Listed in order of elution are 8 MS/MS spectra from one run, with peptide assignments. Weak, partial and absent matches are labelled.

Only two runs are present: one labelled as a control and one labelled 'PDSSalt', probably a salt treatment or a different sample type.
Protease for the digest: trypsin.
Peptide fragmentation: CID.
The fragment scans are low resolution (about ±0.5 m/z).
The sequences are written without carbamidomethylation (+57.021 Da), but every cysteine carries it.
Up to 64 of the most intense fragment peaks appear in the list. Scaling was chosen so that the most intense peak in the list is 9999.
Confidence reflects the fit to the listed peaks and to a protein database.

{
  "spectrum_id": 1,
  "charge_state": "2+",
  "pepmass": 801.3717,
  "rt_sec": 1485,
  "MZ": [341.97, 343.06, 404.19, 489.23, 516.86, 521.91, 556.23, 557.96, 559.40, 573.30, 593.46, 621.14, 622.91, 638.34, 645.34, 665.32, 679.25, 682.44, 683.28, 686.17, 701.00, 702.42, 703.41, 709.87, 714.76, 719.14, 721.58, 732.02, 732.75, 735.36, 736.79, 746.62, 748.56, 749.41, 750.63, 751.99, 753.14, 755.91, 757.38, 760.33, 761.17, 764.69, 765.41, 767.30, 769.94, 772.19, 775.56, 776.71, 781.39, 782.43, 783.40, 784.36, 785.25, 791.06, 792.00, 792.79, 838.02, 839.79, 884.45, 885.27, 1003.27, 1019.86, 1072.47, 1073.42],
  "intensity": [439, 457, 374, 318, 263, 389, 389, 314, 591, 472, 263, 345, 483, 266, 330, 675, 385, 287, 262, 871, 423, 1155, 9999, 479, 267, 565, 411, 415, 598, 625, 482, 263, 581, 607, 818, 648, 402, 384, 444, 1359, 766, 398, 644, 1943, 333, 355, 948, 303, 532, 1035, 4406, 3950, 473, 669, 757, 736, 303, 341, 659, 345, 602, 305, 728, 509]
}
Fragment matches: [(404.19, "y3"), (682.44, "y5"), (884.45, "y7"), (885.27, "y7 isotope"), (1072.47, "y9"), (1073.42, "y9 isotope")]
Sequence: SAIEQSTSDYDKEK as its M+1 isotope
Confidence in the match: favoured, 75%
Runners-up: something else (outside chance, 25%)

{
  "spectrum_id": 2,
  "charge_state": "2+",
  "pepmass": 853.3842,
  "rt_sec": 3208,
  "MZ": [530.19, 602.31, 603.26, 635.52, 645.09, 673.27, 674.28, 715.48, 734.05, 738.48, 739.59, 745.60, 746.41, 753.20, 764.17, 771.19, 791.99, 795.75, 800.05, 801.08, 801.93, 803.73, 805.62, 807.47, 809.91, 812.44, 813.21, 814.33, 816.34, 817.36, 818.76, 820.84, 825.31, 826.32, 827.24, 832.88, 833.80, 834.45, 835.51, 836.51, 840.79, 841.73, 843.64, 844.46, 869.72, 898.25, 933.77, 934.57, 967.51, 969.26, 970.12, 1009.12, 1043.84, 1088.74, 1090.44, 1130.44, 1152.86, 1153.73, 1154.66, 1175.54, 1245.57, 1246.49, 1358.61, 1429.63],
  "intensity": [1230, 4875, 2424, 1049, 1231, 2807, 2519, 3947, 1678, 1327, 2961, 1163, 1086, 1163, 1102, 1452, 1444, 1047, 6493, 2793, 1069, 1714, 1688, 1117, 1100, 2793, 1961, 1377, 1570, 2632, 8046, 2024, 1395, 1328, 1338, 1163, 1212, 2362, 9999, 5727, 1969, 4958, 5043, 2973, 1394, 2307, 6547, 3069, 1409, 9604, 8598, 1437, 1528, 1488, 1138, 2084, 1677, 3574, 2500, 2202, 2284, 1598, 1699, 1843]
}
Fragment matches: [(715.48, "y12 2+"), (967.51, "y8"), (1130.44, "y9"), (1245.57, "y10"), (1246.49, "y10 isotope"), (1358.61, "y11"), (1429.63, "y12")]
Sequence: YIALDYDQEMETSK
Confidence in the match: favoured, 70%
Runners-up: something else (outside chance, 30%)

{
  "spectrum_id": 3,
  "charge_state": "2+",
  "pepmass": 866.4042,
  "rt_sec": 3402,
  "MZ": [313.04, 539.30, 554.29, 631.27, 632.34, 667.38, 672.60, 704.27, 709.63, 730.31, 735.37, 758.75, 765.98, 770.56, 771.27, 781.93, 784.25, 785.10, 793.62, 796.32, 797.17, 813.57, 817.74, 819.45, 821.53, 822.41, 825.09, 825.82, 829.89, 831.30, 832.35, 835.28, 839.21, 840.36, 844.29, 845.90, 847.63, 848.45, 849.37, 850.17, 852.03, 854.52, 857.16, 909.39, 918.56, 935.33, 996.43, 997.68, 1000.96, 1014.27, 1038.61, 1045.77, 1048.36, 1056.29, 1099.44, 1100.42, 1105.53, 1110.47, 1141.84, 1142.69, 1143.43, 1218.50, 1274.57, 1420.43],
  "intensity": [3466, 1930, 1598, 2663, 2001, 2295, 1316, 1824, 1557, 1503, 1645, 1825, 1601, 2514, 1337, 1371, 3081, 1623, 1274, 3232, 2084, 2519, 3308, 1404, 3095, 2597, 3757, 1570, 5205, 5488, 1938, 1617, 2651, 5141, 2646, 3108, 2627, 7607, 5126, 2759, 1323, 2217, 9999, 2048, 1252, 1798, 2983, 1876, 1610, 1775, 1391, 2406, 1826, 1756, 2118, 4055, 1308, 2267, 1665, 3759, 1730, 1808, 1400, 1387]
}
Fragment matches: [(539.30, "y4"), (667.38, "y5"), (730.31, "y12 2+"), (735.37, "b7"), (765.98, "y13 2+"), (796.32, "y6"), (797.17, "y6 isotope"), (857.16, "parent-H2O 2+"), (909.39, "y7"), (935.33, "b9"), (996.43, "y8"), (1110.47, "y9")]
Sequence: SLADAYNSLEQSNYR as its M+1 isotope
Confidence in the match: secure, 99%
Modifications: none
Formula: C73H111N21O28
Calculated mass: 1729.7907 Da
Cleavages seen: 8 of 14
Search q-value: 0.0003

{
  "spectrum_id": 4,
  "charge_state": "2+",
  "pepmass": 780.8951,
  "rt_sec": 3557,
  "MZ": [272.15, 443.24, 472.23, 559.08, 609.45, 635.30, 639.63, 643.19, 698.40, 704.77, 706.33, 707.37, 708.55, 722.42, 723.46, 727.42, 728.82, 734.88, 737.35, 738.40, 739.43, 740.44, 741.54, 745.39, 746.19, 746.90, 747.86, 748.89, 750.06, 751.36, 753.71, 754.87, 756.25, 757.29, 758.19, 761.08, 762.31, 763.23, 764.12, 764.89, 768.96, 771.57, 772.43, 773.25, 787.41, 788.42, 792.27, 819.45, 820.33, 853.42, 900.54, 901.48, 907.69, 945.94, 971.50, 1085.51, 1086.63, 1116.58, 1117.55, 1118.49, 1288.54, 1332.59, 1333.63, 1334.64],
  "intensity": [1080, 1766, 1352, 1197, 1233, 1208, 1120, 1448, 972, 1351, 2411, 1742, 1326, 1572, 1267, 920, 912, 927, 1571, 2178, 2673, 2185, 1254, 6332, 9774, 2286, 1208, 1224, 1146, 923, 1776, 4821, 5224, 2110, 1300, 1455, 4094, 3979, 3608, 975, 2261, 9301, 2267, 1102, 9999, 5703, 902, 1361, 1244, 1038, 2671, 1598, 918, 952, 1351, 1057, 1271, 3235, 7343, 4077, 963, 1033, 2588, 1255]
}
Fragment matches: [(272.15, "y2 or b3-NH3"), (472.23, "y4"), (643.19, "b7-NH3"), (771.57, "parent-H2O 2+"), (787.41, "y7"), (788.42, "y7 isotope"), (853.42, "b9-NH3"), (900.54, "y8"), (901.48, "y8 isotope"), (971.50, "y9"), (1085.51, "y10"), (1288.54, "b13")]
Sequence: SSNDANALPAFSIPR as its M+1 isotope
Confidence in the match: secure, 99%
Modifications: none
Formula: C67H106N20O23
Calculated mass: 1558.7740 Da
Cleavages seen: 6 of 14
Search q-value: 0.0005

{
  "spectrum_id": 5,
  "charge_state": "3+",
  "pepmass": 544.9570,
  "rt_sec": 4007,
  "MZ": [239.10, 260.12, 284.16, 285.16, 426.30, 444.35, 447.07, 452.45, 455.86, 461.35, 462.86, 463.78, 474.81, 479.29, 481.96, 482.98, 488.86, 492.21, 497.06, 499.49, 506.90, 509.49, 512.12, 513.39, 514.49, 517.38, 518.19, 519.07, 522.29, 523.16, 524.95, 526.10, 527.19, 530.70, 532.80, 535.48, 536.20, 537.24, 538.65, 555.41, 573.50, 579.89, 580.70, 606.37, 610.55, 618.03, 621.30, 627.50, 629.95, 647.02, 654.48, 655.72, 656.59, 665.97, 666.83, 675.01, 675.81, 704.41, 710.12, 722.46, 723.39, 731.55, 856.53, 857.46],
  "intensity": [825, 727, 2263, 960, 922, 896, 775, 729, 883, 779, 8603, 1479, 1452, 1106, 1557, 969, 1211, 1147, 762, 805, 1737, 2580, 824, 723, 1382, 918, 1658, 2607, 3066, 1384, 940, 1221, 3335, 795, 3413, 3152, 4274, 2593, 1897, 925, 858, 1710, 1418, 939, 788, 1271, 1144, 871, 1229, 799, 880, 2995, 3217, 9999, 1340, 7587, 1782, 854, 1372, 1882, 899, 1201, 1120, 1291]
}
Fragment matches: [(260.12, "y2"), (284.16, "b3"), (426.30, "y7 2+"), (455.86, "b9 2+"), (474.81, "y8 2+"), (522.29, "y4"), (523.16, "y4 isotope"), (621.30, "y5"), (675.01, "y12 2+"), (704.41, "y6-H2O"), (722.46, "y6"), (723.39, "y6 isotope"), (731.55, "y13 2+")]
Sequence: AVIPTSDPETVFDIK as its M+1 isotope
Confidence in the match: secure, 99%
Modifications: none
Formula: C74H118N16O25
Calculated mass: 1630.8454 Da
Cleavages seen: 8 of 14
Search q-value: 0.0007

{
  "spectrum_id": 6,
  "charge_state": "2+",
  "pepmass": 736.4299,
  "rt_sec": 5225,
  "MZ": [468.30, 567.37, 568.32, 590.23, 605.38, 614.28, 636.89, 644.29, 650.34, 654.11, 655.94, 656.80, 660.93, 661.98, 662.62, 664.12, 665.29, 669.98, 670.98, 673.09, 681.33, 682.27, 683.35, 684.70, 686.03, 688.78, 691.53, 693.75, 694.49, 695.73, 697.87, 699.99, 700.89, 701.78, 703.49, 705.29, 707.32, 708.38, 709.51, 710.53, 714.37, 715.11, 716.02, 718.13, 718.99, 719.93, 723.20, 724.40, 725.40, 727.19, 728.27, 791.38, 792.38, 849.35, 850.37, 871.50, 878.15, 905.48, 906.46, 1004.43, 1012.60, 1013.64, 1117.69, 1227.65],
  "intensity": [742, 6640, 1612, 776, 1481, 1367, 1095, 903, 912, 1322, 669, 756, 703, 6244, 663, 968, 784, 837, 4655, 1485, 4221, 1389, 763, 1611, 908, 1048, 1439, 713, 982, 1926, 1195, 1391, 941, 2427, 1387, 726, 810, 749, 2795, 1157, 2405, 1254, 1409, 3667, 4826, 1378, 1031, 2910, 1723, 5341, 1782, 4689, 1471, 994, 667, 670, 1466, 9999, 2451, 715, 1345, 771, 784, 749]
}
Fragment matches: [(468.30, "b4"), (567.37, "b5"), (568.32, "b5 isotope"), (605.38, "y5-H2O"), (681.33, "b6"), (682.27, "b6 isotope"), (694.49, "y6"), (727.19, "parent-H2O 2+"), (791.38, "y7"), (792.38, "y7 isotope"), (849.35, "b8"), (850.37, "b8 isotope"), (905.48, "y8"), (906.46, "y8 isotope"), (1004.43, "y9"), (1012.60, "b9"), (1013.64, "b9 isotope"), (1117.69, "y10")]
Sequence: LLQLVNPAYQSLL
Confidence in the match: secure, 99%
Modifications: none
Formula: C69H114N16O19
Calculated mass: 1470.8446 Da
Cleavages seen: 7 of 12
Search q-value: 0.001

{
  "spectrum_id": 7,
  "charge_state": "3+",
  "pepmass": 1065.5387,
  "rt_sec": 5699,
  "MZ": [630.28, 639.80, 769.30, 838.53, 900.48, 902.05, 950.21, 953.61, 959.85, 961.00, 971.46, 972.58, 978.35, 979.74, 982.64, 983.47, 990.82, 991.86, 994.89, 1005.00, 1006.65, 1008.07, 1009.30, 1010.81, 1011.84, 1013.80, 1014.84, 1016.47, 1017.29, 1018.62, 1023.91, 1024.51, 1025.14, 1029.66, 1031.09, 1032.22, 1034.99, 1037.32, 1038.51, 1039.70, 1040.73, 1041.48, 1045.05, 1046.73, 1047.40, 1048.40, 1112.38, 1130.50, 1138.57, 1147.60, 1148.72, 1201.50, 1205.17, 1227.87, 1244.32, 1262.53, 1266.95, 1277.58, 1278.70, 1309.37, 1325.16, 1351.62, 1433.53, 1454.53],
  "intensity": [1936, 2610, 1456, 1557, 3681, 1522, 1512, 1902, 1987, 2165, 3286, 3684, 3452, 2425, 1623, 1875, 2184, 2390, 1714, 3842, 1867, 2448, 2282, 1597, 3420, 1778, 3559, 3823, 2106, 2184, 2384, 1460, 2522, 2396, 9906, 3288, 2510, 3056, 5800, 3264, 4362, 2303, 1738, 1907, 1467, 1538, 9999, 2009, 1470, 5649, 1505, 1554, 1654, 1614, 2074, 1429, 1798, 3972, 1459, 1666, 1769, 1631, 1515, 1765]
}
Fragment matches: [(769.30, "b7-H2O"), (900.48, "b8"), (971.46, "b9"), (978.35, "y9"), (1112.38, "y21 2+"), (1147.60, "y22 2+"), (1277.58, "y12"), (1278.70, "y12 isotope"), (1325.16, "y25 2+")]
Sequence: LSLACELIASPSVIFADEPTTGLDAFQAEK as its M+1 isotope
Confidence in the match: uncertain, 60%
Runners-up: something else (uncertain, 40%)

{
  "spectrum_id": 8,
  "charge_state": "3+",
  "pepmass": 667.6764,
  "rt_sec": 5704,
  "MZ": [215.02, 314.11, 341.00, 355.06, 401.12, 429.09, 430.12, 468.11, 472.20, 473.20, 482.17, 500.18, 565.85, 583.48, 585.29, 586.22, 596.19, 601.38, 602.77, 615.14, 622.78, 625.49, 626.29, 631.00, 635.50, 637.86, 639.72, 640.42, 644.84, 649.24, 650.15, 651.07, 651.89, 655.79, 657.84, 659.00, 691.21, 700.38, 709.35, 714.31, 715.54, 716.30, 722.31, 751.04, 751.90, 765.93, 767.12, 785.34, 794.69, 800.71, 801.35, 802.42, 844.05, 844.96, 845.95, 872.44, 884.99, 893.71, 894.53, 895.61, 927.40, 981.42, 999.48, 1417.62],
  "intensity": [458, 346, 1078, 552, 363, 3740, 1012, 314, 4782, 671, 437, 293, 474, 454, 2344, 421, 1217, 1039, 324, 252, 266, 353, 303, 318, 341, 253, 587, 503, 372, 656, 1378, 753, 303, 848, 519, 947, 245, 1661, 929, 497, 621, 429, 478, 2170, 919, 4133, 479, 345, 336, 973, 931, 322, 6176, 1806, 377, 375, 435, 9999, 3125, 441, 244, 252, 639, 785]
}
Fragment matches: [(215.02, "b2"), (314.11, "b3"), (401.12, "b4"), (472.20, "a5"), (482.17, "b5-H2O"), (500.18, "b5"), (583.48, "b11 2+"), (596.19, "y15 3+"), (639.72, "b12 2+"), (657.84, "y10 2+"), (715.54, "y11 2+"), (722.31, "y5"), (751.04, "y12 2+"), (785.34, "b8"), (800.71, "y13 2+"), (844.05, "y14 2+"), (893.71, "y15 2+"), (927.40, "b16 2+")]
Sequence: DVVSVADVEHNLFEWLK as its M+1 isotope
Confidence in the match: secure, 99%
Modifications: none
Formula: C92H138N22O28
Calculated mass: 1999.0051 Da
Cleavages seen: 10 of 16
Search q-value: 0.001